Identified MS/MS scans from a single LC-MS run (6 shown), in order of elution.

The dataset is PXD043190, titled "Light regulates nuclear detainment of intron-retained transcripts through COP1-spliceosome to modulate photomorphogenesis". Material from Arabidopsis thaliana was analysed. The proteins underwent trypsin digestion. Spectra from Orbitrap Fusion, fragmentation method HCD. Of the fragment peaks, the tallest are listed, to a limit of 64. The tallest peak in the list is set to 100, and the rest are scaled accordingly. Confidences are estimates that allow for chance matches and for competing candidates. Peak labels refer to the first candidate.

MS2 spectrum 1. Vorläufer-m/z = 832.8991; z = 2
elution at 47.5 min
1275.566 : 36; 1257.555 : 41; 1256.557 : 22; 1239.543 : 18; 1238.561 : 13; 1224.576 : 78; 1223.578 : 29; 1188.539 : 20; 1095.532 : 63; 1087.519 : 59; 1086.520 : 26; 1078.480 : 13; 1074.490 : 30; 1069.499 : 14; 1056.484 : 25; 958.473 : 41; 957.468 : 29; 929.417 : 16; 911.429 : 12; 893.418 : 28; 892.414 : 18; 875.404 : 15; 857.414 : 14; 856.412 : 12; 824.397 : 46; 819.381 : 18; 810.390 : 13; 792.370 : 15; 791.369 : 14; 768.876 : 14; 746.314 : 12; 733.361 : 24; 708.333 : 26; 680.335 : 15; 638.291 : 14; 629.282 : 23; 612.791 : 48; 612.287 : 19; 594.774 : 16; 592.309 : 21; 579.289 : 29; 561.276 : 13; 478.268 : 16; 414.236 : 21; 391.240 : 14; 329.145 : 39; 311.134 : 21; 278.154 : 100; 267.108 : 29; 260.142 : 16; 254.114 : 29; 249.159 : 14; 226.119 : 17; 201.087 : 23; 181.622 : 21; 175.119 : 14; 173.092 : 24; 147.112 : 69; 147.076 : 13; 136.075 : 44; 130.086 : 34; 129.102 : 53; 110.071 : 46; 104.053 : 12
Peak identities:
y1 +K	147.112
y2 +M	278.154
y3 +I	391.240
y4 +S	478.268
y5 +N	592.309
y7 +TY	856.412
y8 +T	957.468
y9 +E	1086.520
y10 +H	1223.578
y10²⁺	612.287
b2 +EA	201.087
b4 +AG	329.145
b6 +IH	579.289
b7 +E	708.333
y1-H2O	129.102
y1-NH3	130.086
y2-H2O	260.142
y9-NH3	1069.499
b3-H2O	254.114
b4-H2O	311.134
b6-H2O	561.276
b8-H2O	791.369
b9-H2O	892.414
b12-H2O	1256.557
b12-NH3	1257.555
b12-NH3²⁺	629.282
a2	173.092
a7	680.335
prec-NH3²⁺	824.397
int(HE)	267.108
imm M	104.053
imm H	110.071
imm Y	136.075
Peptide call: EAAGIHETTYNSIMK (confidence 0.99)

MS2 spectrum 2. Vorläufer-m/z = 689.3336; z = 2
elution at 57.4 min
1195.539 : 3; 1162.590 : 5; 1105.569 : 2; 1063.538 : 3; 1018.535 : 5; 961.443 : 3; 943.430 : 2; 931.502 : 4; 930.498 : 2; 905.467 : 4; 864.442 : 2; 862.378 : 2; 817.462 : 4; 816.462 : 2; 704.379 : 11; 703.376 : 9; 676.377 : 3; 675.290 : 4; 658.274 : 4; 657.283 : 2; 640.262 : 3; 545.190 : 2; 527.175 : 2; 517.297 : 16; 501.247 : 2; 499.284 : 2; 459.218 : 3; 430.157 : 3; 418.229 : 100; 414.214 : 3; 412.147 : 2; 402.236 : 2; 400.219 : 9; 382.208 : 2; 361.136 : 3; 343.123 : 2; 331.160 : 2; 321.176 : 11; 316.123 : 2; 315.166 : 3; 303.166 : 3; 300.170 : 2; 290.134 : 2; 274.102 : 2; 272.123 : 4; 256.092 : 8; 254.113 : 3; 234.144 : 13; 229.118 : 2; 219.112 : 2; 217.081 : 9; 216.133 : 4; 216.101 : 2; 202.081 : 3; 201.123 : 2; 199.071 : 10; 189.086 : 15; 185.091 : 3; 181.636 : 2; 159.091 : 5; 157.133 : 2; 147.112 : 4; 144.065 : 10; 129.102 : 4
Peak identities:
y1 +K	147.112
y2 +S	234.144
y3 +S	321.176
y4 +P	418.229
y5 +V	517.297
y6 +W	703.376
y7 +L	816.462
y8 +N	930.498
b2 +DT	217.081
b3 +G	274.102
b4 +S	361.136
b7 +SNL	675.290
y1-H2O	129.102
y2-H2O	216.133
y3-H2O	303.166
y4-H2O	400.219
y5-H2O	499.284
b2-H2O	199.071
b3-H2O	256.092
b4-H2O	343.123
b5-H2O	430.157
b7-H2O	657.283
a2	189.086
int(PS)	185.091
int(SN)	202.081
int(PSS-H2O)	254.113
int(PSS)	272.123
int(LW)	300.170
int(SNL)	315.166
int(NLW)	414.214
int(SNLW)	501.247
imm W	159.091
Peptide call: DTGSSNLWVPSSK (confidence 0.99)

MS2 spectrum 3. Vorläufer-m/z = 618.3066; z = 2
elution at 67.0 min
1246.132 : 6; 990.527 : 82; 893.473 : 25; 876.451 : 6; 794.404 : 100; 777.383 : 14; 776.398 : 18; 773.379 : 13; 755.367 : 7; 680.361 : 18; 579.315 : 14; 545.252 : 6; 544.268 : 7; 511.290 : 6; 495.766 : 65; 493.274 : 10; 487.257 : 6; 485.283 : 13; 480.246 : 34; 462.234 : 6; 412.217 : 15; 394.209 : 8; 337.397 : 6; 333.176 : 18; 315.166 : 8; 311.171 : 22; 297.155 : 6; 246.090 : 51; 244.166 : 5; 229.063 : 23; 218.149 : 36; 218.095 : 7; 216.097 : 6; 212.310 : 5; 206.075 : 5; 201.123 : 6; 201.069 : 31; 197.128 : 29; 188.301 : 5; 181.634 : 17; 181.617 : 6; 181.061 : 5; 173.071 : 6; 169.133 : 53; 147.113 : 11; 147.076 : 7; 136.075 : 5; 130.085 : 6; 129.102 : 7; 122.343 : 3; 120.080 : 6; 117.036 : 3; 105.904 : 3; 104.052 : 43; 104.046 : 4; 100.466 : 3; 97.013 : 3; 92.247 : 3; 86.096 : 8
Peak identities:
y1 +K	147.113
y2 +A	218.149
y3 +D	333.176
y4 +F	480.246
y5 +V	579.315
y6 +T	680.361
y7 +N	794.404
y8 +V	893.473
y9 +P	990.527
y9²⁺	495.766
b2 +MN	246.090
y1-H2O	129.102
y1-NH3	130.085
y2-NH3	201.123
y3-H2O	315.166
y4-H2O	462.234
y7-H2O	776.398
y7-NH3	777.383
y8-NH3	876.451
y9-NH3²⁺	487.257
b2-NH3	229.063
a2	218.095
int(PV-CO)	169.133
int(PV)	197.128
int(NT)	216.097
int(NPV)	311.171
int(PVNT)	412.217
int(PVNTV)	511.290
imm M	104.052
imm F	120.080
Peptide call: MNPVNTVFDAK (confidence 0.99)

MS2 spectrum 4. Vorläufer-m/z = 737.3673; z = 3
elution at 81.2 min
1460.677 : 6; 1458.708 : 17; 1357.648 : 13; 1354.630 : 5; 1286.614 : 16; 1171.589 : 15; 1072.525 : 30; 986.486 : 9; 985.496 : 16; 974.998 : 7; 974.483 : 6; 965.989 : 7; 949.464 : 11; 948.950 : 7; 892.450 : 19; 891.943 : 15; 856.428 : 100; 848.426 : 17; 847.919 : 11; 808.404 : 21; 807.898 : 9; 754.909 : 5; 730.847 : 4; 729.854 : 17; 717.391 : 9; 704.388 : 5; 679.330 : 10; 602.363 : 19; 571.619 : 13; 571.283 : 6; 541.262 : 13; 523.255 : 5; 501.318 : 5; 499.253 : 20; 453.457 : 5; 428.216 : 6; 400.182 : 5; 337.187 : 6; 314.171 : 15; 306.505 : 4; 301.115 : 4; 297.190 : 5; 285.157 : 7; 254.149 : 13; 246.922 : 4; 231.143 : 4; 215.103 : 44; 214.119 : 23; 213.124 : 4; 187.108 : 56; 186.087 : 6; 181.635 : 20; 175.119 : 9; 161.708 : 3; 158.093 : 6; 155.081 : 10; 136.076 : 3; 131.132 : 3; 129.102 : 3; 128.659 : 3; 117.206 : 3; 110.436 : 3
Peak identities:
y1 +R	175.119
y5	501.318
y6 +T	602.363
y7 +D	717.391
y8 +M	848.426
y9 +H	985.496
y10 +S	1072.525
y11 +V	1171.589
y12 +D	1286.614
y13 +A	1357.648
y13²⁺	679.330
y14 +T	1458.708
y14²⁺	729.854
y16²⁺ +GV	807.898
y17²⁺ +P	856.428
y18²⁺ +A	891.943
y19²⁺ +N	948.950
b2 +DV	215.103
b3 +V	314.171
b4 +N	428.216
b5 +A	499.253
y1-NH3	158.093
y17-NH3²⁺	847.919
a2	187.108
int(PG)	155.081
int(NA)	186.087
int(VN)	214.119
int(PGV)	254.149
int(VNA)	285.157
int(PGVTAD)	541.262
y18²⁺ isotope	892.450
Peptide call: DVVNAPGVTADVSHMDTGAVVR (confidence 0.99)

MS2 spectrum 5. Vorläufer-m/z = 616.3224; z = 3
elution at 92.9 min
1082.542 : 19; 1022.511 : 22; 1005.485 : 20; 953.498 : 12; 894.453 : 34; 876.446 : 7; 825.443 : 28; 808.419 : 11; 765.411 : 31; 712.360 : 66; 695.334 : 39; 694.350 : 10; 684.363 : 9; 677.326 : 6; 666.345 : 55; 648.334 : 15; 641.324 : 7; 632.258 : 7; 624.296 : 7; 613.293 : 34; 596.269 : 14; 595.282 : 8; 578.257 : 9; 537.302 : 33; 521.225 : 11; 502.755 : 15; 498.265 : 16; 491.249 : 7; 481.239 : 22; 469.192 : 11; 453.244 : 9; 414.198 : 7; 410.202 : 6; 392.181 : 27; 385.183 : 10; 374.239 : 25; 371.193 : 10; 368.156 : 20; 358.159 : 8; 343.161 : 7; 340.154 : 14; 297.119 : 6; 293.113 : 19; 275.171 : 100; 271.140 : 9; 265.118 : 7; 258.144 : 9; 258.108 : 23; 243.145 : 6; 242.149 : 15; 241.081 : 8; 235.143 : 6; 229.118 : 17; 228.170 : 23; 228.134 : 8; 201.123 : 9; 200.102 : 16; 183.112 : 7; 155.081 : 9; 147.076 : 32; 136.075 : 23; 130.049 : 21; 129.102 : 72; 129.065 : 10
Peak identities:
y1 +Q	147.076
y2 +K	275.171
y3 +V	374.239
y4 +Y	537.302
y5 +E	666.345
y6 +V	765.411
y7 +E	894.453
y8 +Q	1022.511
b2 +AG	129.065
b3 +A	200.102
b4 +A	271.140
b5 +N	385.183
b6 +L	498.265
b7 +D	613.293
b8 +V	712.360
b9 +I	825.443
b10 +Q	953.498
b11 +E	1082.542
y1-NH3	130.049
y2-NH3	258.144
y5-H2O	648.334
y7-H2O	876.446
y8-NH3	1005.485
y8-H2O²⁺	502.755
b5-NH3	368.156
b6-NH3	481.239
b7-H2O	595.282
b7-NH3	596.269
b8-H2O	694.350
b8-NH3	695.334
b9-NH3	808.419
a4	243.145
a8	684.363
int(LD-CO)	201.123
int(NL)	228.134
int(VK)	228.170
int(LD)	229.118
int(IQ)	242.149
int(QE)	258.108
int(EY-CO)	265.118
int(EY)	293.113
int(NLD)	343.161
int(EVE)	358.159
int(IQE)	371.193
int(VEY)	392.181
int(ANLD)	414.198
int(VEYV)	491.249
int(EVEY)	521.225
imm Y	136.075
Peptide call: AGAANLDVIQEVEYVKQ (confidence 0.99)

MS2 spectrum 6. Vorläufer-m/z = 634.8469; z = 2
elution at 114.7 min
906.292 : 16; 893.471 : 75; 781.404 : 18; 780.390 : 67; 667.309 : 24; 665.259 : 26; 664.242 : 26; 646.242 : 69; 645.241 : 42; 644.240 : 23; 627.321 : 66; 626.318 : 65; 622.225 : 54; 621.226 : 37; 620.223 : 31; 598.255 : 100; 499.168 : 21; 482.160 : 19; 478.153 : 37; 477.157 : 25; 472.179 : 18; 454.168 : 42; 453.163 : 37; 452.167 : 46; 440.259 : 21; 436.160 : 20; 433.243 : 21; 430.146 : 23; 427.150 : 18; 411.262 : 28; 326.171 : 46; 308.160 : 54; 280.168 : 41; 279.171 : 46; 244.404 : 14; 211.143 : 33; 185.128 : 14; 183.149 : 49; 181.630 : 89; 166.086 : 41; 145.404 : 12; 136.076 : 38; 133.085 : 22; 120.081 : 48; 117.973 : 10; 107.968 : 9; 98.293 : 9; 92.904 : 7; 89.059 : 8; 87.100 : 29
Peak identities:
y1 +F	166.086
y2 +I	279.171
b6	667.309
b7 +L	780.390
b8 +L	893.471
imm F	120.081
Peptide call: DATIEHLLPIF (confidence 0.99)